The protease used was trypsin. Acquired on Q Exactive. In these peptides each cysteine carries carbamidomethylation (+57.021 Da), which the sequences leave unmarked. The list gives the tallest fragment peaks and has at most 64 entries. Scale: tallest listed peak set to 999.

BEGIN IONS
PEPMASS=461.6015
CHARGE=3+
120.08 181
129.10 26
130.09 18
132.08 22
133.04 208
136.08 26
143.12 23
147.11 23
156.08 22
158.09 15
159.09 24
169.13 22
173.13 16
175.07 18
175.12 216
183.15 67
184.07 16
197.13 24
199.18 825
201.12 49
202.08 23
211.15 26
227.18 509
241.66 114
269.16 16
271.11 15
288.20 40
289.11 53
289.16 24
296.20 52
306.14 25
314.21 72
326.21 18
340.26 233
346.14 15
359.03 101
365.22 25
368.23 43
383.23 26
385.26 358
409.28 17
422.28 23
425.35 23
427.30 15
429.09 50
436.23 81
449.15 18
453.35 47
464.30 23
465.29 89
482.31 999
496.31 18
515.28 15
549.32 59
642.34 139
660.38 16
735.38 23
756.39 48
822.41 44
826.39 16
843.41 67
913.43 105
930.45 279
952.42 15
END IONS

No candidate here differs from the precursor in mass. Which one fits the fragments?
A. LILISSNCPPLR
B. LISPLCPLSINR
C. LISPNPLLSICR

Candidate A, LILISSNCPPLR. b and y ions that find a matching peak: 12 for A, 4 for B and 3 for C.

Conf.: 99%
What each peak is: 133.04 = imm C(cam), 158.09 = y1-NH3+, 173.13 = int(IS-CO), 175.07 = int(SS), 175.12 = y1+, 183.15 = int(PL-CO), 184.07 = int(SN-H2O), 199.18 = a2+, 201.12 = int(IS), 202.08 = int(SN), 211.15 = int(PL), 227.18 = b2+, 241.66 = y4++, 271.11 = int(SSN-H2O), 288.20 = y2+, 289.11 = int(SSN), 296.20 = int(LIS-H2O), 314.21 = int(LIS), 340.26 = b3+, 368.23 = y3-NH3+, 385.26 = y3+, 425.35 = a4+, 427.30 = int(ILIS), 449.15 = int(SSNC), 453.35 = b4+, 464.30 = y4-H2O+, 465.29 = y4-NH3+, 482.31 = y4+, 642.34 = y5+, 756.39 = y6+, 826.39 = y7-NH3+, 843.41 = y7+, 913.43 = y8-NH3+, 930.45 = y8+